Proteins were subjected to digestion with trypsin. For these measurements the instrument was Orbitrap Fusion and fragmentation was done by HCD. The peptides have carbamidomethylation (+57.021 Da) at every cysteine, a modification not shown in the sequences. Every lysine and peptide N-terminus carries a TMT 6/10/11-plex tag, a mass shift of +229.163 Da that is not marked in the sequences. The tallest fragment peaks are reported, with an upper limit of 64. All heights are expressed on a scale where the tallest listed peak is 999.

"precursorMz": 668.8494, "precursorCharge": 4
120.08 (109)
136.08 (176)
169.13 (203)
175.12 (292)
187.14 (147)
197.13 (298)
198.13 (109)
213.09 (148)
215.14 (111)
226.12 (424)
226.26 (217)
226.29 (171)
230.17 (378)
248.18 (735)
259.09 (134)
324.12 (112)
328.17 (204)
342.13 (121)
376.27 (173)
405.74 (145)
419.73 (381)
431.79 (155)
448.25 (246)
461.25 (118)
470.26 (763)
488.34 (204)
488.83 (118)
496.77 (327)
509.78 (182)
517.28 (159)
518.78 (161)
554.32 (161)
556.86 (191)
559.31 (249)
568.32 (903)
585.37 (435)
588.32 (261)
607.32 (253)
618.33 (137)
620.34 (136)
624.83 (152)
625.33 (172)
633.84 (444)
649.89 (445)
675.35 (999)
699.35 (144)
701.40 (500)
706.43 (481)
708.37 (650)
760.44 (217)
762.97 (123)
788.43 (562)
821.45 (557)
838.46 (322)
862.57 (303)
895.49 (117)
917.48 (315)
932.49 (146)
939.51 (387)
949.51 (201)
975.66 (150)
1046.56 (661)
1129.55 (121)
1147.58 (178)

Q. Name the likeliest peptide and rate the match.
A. EQTLHTPVMMQTPQLTSTIMR
How sure: very high, 99%

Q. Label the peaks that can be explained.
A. 169.13 (internal PV-CO), 175.12 (y1), 187.14 (internal TL-CO), 197.13 (internal PV), 215.14 (internal TL), 226.12 (internal PQ), 230.17 (tag ion), 328.17 (internal PVM), 419.73 (b5++), 461.25 (b6-H2O++), 470.26 (b6++), 509.78 (b7-H2O++), 518.78 (b7++), 559.31 (b8-H2O++), 568.32 (b8++), 588.32 (b3), 607.32 (y5), 624.83 (b9-H2O++), 625.33 (b9-H2O++ isotope), 633.84 (b9++), 699.35 (b10++), 701.40 (b4), 708.37 (y6), 821.45 (y7), 838.46 (b5), 932.49 (y8-NH3), 939.51 (b6), 949.51 (y8), 1046.56 (y9)

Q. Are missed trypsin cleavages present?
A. It has none.

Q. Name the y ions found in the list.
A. y1, y5, y6, y7, y8 and y9.